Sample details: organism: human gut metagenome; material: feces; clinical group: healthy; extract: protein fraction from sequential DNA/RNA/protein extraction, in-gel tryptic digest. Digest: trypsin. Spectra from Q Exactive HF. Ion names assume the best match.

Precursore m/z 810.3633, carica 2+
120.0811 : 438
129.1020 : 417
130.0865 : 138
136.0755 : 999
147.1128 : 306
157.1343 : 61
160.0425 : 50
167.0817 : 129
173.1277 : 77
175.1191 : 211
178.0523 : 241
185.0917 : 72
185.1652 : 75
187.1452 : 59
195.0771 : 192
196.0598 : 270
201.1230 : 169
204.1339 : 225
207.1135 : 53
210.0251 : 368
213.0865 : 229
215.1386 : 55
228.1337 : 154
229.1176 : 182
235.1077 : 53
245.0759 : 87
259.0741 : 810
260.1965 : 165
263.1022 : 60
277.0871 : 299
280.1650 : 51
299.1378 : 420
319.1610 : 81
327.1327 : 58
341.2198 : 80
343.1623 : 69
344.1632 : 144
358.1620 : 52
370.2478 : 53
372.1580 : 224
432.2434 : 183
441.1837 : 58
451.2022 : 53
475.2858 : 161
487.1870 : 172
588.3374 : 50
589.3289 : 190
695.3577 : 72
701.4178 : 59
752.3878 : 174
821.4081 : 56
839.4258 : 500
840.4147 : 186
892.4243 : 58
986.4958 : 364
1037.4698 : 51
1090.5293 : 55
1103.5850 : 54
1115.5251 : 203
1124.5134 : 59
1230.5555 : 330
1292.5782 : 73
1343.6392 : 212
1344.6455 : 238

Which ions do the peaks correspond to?
y1+: 147.1128
y2+: 260.1965
y4+: 475.2858
y5+: 589.3289
y6+: 752.3878
y7+: 839.4258
y8+: 986.4958
y9+: 1115.5251
y10+: 1230.5555
y11+: 1343.6392
b2+: 277.0871
y1-H2O+: 129.1020
y1-NH3+: 130.0865
y7-H2O+: 821.4081
b2-CH4SO+: 213.0865
b2-H2O+: 259.0741
b3-H2O+: 372.1580
b4-H2O+: 487.1870
int(LD-CO): 201.1230
int(FS-CO): 207.1135
int(LD): 229.1176
int(FS): 235.1077
int(DE): 245.0759
int(LDE): 358.1620
Imm-F: 120.0811
Imm-Y: 136.0755
y11+ M+1: 1344.6455

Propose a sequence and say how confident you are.
EM[Oxidation]LDEFSYNSQLK - 99%
Apparently also in the isolation window: YYDSDC[Carbamidomethyl]NLGVLDGK, charge 2, m/z 809.86; its peaks: y2+ 204.1339, y3+ 319.1610, b2+ 327.1327, y4+ 432.2434, y6+ 588.3374, y7+ 701.4178, y12+ 1292.5782